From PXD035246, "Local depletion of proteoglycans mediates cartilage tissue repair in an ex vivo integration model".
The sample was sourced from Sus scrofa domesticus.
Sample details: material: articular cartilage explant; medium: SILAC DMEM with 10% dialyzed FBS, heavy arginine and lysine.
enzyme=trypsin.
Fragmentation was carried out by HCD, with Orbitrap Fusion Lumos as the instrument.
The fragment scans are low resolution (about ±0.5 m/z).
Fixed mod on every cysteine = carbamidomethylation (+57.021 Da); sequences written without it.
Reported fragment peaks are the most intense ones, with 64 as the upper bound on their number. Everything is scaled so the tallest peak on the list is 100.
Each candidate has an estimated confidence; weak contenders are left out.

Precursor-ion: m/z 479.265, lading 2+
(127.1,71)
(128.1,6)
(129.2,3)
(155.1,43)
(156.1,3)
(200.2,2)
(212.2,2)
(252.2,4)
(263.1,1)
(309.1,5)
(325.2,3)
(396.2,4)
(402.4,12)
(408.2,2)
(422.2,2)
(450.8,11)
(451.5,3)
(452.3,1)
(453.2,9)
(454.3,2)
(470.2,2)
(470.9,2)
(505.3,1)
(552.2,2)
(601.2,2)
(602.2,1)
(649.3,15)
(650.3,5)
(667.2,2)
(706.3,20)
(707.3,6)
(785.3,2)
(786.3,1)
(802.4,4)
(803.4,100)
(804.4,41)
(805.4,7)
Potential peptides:
1. GPPGPVGPSGK(+8.01), probability 0.99
Formula: C36[13C]6H68N10[15N]2O13
Explained intensity: 89%
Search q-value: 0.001
Observed mass: 956.515 Da
Peaks accounted for:
212.2	y2
396.2	y4
453.2	y5
649.3	y7
325.2	y7^2
706.3	y8
803.4	y9
402.4	y9^2
450.8	y10^2
252.2	b3
309.1	b4
505.3	b6
127.1	a2
155.1	y1 or b2
470.2	parent-H2O^2
454.3	y5 isotope
650.3	y7 isotope
707.3	y8 isotope
804.4	y9 isotope